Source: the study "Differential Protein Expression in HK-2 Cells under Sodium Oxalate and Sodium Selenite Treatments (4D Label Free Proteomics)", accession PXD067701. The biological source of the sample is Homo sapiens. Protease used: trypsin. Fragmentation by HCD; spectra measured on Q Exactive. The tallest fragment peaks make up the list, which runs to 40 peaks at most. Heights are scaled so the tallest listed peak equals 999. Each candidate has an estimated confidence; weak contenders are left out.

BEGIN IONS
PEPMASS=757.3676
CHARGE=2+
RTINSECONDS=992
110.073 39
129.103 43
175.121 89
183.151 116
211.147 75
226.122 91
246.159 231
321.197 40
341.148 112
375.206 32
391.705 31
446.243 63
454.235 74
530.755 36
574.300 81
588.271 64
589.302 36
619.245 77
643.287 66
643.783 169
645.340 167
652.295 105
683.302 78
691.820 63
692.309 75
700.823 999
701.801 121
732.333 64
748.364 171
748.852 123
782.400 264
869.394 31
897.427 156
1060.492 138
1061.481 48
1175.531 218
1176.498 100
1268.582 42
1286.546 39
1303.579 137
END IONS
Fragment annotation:
* 700.823 = y12^2
* 782.400 = y7
* 246.159 = y2
* 1175.531 = y10
* 748.364 = precursor-H2O^2
* 643.783 = y11-NH3^2
* 645.340 = y6
* 897.427 = y8
* 1060.492 = y9
* 1303.579 = y11
* 748.852 = precursor-NH3^2
* 183.151 = a2
* 341.148 = internal PQD
* 652.295 = y11^2
* 226.122 = internal PQ
* 175.121 = y1
* 574.300 = y5
* 619.245 = internal PQDYD
* 211.147 = b2
* 692.309 = y12-NH3^2
* 454.235 = b4
* 643.287 = y11-H2O^2
* 588.271 = y10^2
* 732.333 = b6
* 446.243 = y4
* 691.820 = y12-H2O^2
* 1268.582 = b11
* 321.197 = b3-H2O
* 1286.546 = y11-NH3
* 110.073 = imm. H
* 530.755 = y9^2
* 375.206 = y3
* 869.394 = b7
* 391.705 = y7^2
Suggested sequence: LPQDYDHAQAEAR
Reliability: 99%
Modifications: none
Formula: C64H96N20O23
Cleavages seen: 12 of 12
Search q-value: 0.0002
Source protein: Reticulocalbin-1 (RCN1, Q15293)
Location: 274-286
Protein's organism: Homo sapiens
Measured neutral mass: 1512.721 Da
Peptide ends: one end was not made by the enzyme
Order not shown by the fragments: none